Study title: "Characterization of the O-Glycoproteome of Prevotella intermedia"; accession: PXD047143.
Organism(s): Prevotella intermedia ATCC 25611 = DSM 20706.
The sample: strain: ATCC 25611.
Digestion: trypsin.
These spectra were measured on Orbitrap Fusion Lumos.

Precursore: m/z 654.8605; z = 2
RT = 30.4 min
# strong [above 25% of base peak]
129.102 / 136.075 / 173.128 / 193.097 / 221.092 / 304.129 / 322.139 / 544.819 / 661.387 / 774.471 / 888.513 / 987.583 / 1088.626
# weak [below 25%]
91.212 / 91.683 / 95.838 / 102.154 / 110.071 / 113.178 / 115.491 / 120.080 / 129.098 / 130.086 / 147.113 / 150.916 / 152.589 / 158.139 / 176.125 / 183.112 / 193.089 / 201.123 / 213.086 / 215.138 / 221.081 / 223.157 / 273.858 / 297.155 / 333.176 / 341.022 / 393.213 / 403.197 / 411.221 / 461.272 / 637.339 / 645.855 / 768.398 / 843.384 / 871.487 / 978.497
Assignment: GYTVNLSLKGEK
Conf.: near certain
Modifications: none; Molecular formula: C58H97N15O19; Monoisotopic mass: 1307.7085 Da; Share of listed intensity explained: 78%; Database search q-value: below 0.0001; Neutral mass: 1307.706 Da; Stretches of unproven order: G1-Y2, S7-L8, G10-E11
Peak labels:
129.102 → y1-H2O
130.086 → y1-NH3
136.075 → immonium Y
147.113 → y1
173.128 → int(TV-CO)
183.112 → int(TV-H2O)
193.097 → a2
201.123 → int(TV)
221.092 → b2
304.129 → b3-H2O
322.139 → b3
333.176 → y3
403.197 → b4-H2O
461.272 → y4
544.819 → y10++
645.855 → prec-H2O++
661.387 → y6
774.471 → y7
871.487 → y8-NH3
888.513 → y8
987.583 → y9
1088.626 → y10